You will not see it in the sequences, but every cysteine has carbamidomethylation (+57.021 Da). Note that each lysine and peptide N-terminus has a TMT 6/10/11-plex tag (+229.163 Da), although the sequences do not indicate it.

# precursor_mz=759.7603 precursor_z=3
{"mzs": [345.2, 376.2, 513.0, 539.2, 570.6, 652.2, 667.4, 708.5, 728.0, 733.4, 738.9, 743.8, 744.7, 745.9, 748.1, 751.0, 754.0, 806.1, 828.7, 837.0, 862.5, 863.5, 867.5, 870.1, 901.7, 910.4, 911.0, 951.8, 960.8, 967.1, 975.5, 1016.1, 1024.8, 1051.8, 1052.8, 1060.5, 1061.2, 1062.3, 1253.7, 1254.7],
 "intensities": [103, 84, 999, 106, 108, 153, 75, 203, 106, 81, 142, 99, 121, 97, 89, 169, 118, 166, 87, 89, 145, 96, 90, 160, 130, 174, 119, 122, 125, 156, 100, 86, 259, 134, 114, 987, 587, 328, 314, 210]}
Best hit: DIFQEIYDKQYK (99%)
Mods: only the fixed ones | Formula: C98[13C]12H168N19[15N]3O29 | Monoisotopic mass: 2276.2661 Da | Bonds covered: 10 of 11 | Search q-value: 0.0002 | Observed mass: 2276.259 Da | Residues the ladder does not order: Y7-D8
Assignments: b1 345.2 | y1 376.2 | y4^2 513.0 | y2 539.2 | y6^2 652.2 | y3 667.4 | y7^2 708.5 | b4 733.4 | precursor-H2O^3 754.0 | b9^2 806.1 | y9^2 837.0 | b5 862.5 | b5+i 863.5 | b10^2 870.1 | y10-H2O^2 901.7 | y10^2 910.4 | b11^2 951.8 | y11^2 967.1 | b6 975.5 | y4 1024.8 | b8 1253.7 | b8+i 1254.7

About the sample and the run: The sample was prepared from Rattus norvegicus. Protease: trypsin. Fragmentation was carried out by CID, with Orbitrap Fusion Lumos as the instrument. Fragment masses are of low resolution, good to about 0.5 m/z.